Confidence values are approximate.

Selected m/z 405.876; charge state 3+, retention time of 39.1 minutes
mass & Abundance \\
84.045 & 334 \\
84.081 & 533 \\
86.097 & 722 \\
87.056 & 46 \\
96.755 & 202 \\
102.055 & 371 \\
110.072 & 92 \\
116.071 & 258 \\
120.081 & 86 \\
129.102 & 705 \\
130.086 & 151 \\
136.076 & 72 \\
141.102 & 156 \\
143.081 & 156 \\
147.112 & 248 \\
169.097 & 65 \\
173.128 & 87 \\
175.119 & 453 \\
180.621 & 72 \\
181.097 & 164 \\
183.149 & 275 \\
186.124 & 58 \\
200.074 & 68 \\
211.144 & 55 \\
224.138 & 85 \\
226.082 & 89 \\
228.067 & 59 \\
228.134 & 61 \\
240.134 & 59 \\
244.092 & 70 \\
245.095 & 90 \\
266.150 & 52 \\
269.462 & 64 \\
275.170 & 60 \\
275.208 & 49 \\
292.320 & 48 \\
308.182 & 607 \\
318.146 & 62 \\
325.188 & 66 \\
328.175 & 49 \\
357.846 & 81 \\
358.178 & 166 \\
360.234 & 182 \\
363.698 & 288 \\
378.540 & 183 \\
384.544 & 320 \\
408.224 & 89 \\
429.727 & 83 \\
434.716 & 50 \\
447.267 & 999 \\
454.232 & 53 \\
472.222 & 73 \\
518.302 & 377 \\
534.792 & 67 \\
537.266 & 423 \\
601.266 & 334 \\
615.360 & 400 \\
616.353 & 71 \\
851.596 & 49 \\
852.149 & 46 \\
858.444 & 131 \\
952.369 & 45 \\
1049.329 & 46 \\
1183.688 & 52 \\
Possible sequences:
  M(ox)PINEPASGKR, 99%
PTMs: oxidation on M1; Elemental formula: C50H86N16O17S; Intensity explained: 72%; Cleavages seen: 9 of 10; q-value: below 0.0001; Observed mass: 1214.606 Da
Peaks accounted for: Imm-E-H2O at 84.045; Imm-K-NH3 at 84.081; Imm-L/I at 86.097; Imm-N at 87.056; Imm-E at 102.055; PA-CO internal at 141.102; PA internal at 169.097; y1 at 175.119; y3^2 at 180.621; b2-CH4SO at 181.097; PI-CO internal at 183.149; GK internal at 186.124; PI internal at 211.144; y4^2 at 224.138; NE-H2O internal at 226.082; IN internal at 228.134; NE internal at 244.092; b2 at 245.095; y6^2 at 308.182; PIN internal at 325.188; b3 at 358.178; y3 at 360.234; y7-H2O^2 at 363.698; p-CH4SO^3 at 384.544; b4-CH4SO at 408.224; y8^2 at 429.727; y4 at 447.267; PINE internal at 454.232; b4 at 472.222; y5 at 518.302; y10^2 at 534.792; b5-CH4SO at 537.266; b5 at 601.266; y6 at 615.360; y8 at 858.444

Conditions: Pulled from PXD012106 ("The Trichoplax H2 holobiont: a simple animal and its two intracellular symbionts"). This sample is of Trichoplax sp. H2 origin. Sample conditions: material: whole animals. Proteolysis was carried out with trypsin. Fragmentation was carried out by HCD, with Q Exactive as the instrument.